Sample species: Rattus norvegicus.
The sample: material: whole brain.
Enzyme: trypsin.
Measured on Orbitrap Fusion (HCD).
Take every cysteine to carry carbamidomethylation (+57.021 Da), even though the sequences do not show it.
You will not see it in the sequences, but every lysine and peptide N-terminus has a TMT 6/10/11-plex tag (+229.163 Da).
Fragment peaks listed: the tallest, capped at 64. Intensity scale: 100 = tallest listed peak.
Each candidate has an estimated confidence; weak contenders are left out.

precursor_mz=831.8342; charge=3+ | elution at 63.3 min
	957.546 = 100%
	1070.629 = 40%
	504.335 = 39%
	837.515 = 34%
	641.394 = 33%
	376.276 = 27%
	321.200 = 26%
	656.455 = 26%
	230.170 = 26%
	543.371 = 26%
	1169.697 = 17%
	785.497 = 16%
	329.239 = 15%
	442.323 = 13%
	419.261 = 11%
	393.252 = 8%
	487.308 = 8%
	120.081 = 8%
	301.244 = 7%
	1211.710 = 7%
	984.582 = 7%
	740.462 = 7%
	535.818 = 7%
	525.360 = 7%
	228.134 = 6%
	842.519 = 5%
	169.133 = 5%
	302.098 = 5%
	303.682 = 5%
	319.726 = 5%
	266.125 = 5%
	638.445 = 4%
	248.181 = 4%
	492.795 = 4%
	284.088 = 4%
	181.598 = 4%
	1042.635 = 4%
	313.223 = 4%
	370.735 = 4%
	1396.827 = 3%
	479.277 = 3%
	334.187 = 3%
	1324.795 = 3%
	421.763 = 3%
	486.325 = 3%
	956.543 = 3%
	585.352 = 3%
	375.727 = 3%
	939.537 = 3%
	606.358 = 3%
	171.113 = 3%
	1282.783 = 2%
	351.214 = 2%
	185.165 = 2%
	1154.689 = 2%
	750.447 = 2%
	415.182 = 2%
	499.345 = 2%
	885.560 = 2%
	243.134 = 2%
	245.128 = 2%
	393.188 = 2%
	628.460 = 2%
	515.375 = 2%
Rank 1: VLTLEGDLVLGGLFPVHQK (0.99)
Mods: only the fixed ones
Elemental formula: C111[13C]8H195N25[15N]2O30
Theoretical neutral mass: 2492.4772 Da
Error: +1.4 ppm
Explained intensity: 89%
Bonds covered: 18 of 18
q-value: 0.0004
From protein: Metabotropic glutamate receptor 2 (Grm2, P31421)
Assigned peaks:
376.276 → y1
504.335 → y2
641.394 → y3
321.200 → y3++
740.462 → y4
370.735 → y4++
837.515 → y5
419.261 → y5++
984.582 → y6
492.795 → y6++
1154.689 → y8
1211.710 → y9
606.358 → y9++
1324.795 → y10
329.239 → b1
442.323 → b2
543.371 → b3
656.455 → b4
785.497 → b5
842.519 → b6
957.546 → b7
1070.629 → b8
1169.697 → b9
1282.783 → b10
1396.827 → b12
486.325 → y2-H2O
487.308 → y2-NH3
525.360 → b3-H2O
638.445 → b4-H2O
939.537 → b7-H2O
301.244 → a1
515.375 → a3
628.460 → a4
1042.635 → a8
171.113 → internal LG
228.134 → internal LGG
243.134 → internal LE
245.128 → internal FP
266.125 → internal HQ
284.088 → internal EGD-H2O
302.098 → internal EGD
334.187 → internal PVH
415.182 → internal LEGD
120.081 → F immonium
230.170 → cleaved tag